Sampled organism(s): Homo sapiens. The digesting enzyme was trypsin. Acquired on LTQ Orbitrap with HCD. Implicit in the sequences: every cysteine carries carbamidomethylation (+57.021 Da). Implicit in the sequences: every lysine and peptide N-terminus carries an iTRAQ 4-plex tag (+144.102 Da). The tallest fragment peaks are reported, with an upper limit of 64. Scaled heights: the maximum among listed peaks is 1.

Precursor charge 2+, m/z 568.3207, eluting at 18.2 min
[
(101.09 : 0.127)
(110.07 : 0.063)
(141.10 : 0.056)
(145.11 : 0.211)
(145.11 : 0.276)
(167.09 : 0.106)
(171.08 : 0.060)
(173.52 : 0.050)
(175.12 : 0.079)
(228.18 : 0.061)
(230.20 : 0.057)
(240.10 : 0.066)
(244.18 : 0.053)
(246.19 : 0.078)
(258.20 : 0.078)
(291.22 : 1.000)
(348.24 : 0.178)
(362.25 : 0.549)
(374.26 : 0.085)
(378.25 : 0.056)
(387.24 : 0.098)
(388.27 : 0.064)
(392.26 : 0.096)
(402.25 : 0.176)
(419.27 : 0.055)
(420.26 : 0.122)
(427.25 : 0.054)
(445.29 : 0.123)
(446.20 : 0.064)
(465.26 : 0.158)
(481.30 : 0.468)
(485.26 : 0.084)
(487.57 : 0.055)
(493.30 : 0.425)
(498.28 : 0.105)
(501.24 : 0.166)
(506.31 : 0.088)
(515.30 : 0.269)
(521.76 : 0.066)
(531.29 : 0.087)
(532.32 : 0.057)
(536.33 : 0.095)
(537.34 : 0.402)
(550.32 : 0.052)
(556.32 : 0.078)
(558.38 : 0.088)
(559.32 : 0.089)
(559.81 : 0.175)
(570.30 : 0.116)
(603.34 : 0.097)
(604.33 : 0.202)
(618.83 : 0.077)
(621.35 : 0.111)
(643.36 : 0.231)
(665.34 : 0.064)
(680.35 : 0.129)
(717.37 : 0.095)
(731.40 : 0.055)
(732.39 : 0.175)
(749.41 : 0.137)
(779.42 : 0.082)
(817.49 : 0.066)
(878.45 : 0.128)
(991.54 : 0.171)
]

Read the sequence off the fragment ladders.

The uncharged mass of the precursor at m/z 568.3207 (2+) is 1134.627 Da.

Stepping through the y ions from the C-terminus, beginning from water plus a proton (19.018):
y1 291.22: +272.20 = K(+144.10)
y2 362.25: +71.03 = A
y3 493.30: +131.05 = M
y4 621.35: +128.05 = Q
y5 749.41: +128.06 = Q
y6 878.45: +129.04 = E
The gap from the last y ion to the whole peptide (MH+) is 257.18, which corresponds to L/I with the terminal +144.10

b series read N-terminus first; origin at a proton (1.007):
b1 258.20: +257.19 = L/I with the terminal +144.10
b2 387.24: +129.04 = E
b3 515.30: +128.06 = Q
b4 643.36: +128.06 = Q
From the end of the b ladder to the whole peptide (MH+, less water): 474.26 = a gap (residues unknown)

Answer: the peptide is LEQQMAK, with calculated mass 1134.631 Da. The ladders do not distinguish L from I.

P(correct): 99%
Assignments:
- 291.22: y1
- 362.25: y2
- 493.30: y3
- 515.30: b3
- 643.36: b4
- 604.33: y4-NH3
- 732.39: y5-NH3
- 559.81: precursor-NH3^2
- 749.41: y5
- 878.45: y6
- 621.35: y4
- 387.24: b2
- 603.34: y4-H2O
- 559.32: precursor-H2O^2
- 258.20: b1
- 230.20: a1